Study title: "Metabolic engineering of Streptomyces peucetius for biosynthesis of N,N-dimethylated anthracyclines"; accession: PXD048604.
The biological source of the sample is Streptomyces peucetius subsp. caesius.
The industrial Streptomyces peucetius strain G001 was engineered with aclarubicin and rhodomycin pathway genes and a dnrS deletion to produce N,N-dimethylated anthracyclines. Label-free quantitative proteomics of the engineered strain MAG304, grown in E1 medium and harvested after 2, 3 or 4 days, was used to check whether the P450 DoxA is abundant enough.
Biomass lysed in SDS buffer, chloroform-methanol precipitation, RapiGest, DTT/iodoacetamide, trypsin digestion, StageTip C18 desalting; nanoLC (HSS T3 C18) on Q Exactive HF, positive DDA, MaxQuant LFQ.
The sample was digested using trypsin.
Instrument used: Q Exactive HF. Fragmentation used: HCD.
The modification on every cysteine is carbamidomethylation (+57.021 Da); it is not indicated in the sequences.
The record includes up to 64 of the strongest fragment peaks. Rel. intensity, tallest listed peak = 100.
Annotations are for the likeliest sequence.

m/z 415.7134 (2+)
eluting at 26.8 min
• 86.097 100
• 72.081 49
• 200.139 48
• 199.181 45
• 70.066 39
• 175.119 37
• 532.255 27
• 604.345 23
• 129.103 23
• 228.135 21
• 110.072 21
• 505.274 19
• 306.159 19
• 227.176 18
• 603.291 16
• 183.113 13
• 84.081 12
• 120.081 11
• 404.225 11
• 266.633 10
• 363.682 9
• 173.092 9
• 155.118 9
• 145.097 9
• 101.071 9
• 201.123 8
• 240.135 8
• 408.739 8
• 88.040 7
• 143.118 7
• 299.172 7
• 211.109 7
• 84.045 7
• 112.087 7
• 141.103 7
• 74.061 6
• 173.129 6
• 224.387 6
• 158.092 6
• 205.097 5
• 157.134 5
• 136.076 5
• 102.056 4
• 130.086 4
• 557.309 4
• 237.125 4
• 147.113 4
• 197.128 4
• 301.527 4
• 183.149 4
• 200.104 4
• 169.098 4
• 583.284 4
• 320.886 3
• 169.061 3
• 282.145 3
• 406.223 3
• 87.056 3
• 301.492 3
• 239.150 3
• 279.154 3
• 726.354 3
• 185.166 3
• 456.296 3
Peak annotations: y1 (175.119) | y2 (306.159) | y4 (532.255) | y4++ (266.633) | y5 (603.291) | b2 (228.135) | b3 (299.172) | y1-NH3 (158.092) | b2-NH3 (211.109) | b3-NH3 (282.145) | a1 (87.056) | a2 (200.139) | AP-CO internal (141.103) | AP internal (169.098) | Imm-P (70.066) | Imm-E-H2O (84.045) | Imm-L/I (86.097) | Imm-E (102.056) | Imm-R-NH3 (112.087)
ID: NLAPEMR [very likely]
Mods: none
Calculated monoisotopic mass: 829.4116 Da
Error: +0.8 ppm
Bond coverage: 4 of 6
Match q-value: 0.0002
Protein: Putative cytochrome P450 (cyp8812, Q70AS0)
Position in protein: 76-82
Species: Streptomyces peucetius
Residues whose order the peaks leave open: N1-L2, P4-E5